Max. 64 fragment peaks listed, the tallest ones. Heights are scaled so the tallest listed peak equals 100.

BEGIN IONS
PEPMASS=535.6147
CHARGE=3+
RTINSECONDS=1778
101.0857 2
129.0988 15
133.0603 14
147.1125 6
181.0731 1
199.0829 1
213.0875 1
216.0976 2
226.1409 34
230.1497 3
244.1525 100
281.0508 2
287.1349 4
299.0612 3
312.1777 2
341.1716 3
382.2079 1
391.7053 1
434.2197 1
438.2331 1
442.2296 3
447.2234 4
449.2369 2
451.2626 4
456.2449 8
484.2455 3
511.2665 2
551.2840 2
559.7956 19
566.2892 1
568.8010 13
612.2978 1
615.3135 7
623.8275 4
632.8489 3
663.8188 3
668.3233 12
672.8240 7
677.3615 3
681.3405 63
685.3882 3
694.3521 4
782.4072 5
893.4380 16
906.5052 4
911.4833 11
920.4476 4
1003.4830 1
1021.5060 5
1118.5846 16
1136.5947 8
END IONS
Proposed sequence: DQPKPQPETKPDPK
Probability correct: 0.98
Other contenders: none
Formula: C70H113N19O24 | Calculated mass: 1603.8206 Da | Precursor error: +1.0 ppm | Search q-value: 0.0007 | Observed mass: 1603.822 Da
Annotation: 147.1125 (y1), 213.0875 (PD internal), 216.0976 (a2), 230.1497 (TK internal), 438.2331 (y4-H2O), 442.2296 (TKPD internal), 456.2449 (y4), 511.2665 (y9-H2O++), 559.7956 (y10-H2O++), 566.2892 (b5), 568.8010 (y10++), 615.3135 (b11-NH3++), 623.8275 (b11++), 632.8489 (y11++), 668.3233 (PETKPD internal), 672.8240 (b12-NH3++), 677.3615 (PKPQPE internal), 681.3405 (b12++), 685.3882 (y6), 694.3521 (b6), 911.4833 (y8), 920.4476 (b8), 1003.4830 (b9-H2O), 1118.5846 (y10-H2O), 1136.5947 (y10)

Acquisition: Sample source (organism): Paramecium triaurelia. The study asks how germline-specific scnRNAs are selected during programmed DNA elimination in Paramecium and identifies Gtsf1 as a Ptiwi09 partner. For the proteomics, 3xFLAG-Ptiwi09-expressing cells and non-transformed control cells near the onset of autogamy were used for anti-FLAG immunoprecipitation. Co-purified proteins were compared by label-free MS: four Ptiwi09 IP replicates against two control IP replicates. Sample details: strain: 51; material: whole cells; time: about 1.5 h before onset of autogamy; extract: anti-FLAG immunoprecipitation. Digestion protease: trypsin. The mass spectrometer used for acquisition was LTQ Orbitrap Elite.